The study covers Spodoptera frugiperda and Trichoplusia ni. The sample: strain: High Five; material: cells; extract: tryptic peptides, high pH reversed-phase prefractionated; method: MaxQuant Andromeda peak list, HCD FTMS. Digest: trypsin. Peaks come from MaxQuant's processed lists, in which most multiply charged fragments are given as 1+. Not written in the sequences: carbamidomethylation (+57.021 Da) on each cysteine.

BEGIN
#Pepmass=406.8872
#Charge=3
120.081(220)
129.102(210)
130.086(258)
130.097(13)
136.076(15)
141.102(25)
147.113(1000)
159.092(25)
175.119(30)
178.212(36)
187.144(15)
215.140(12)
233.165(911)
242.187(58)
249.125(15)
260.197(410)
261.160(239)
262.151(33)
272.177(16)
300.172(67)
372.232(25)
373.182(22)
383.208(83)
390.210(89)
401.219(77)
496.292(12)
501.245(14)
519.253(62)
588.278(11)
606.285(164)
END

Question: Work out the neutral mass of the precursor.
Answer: From (m/z − 1.00728) × 3 we get 1217.640 Da.

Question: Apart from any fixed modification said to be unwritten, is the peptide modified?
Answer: No, there is none to report.

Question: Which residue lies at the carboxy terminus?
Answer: R = arginine.

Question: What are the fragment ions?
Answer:
175.119	y1+ +R
262.151	y2+ +S
390.210	y3+ +Q
519.253	y4+ +E
606.285	y5+ +S
300.172	b2+ +LW
401.219	b3+ +T
373.182	y3-NH3+
501.245	y4-H2O+
588.278	y5-H2O+
383.208	b3-H2O+
496.292	b4-H2O+
272.177	a2+
159.092	W immonium

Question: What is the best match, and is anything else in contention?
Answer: LWTLVSEQSR
Conf.: 99%